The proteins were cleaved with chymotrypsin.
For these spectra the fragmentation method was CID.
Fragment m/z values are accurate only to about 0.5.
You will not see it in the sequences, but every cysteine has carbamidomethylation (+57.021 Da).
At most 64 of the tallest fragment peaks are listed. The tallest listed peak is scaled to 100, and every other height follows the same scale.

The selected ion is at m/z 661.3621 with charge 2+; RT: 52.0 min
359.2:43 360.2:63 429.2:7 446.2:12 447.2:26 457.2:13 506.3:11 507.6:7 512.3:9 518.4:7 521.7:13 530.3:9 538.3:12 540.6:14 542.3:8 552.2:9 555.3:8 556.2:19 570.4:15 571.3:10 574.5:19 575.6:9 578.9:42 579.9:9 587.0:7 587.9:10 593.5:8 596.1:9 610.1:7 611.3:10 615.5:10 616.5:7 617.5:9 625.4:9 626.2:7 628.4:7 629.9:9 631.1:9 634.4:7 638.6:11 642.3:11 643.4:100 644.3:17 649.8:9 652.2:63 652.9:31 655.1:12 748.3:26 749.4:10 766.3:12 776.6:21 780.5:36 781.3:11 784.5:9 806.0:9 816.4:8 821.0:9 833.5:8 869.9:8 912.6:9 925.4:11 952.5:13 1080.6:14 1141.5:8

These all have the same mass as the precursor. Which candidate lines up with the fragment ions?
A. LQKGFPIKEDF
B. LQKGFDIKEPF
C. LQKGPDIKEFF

Best fit: A

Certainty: confident
Marked peaks: 538.3 (y4); 574.5 (b5); 575.6 (b5 M+1); 578.9 (b10(2+)); 634.4 (y5-NH3); 652.2 (precursor-H2O(2+)); 748.3 (y6); 749.4 (y6 M+1); 784.5 (b7); 912.6 (b8); 952.5 (y8); 1080.6 (y9)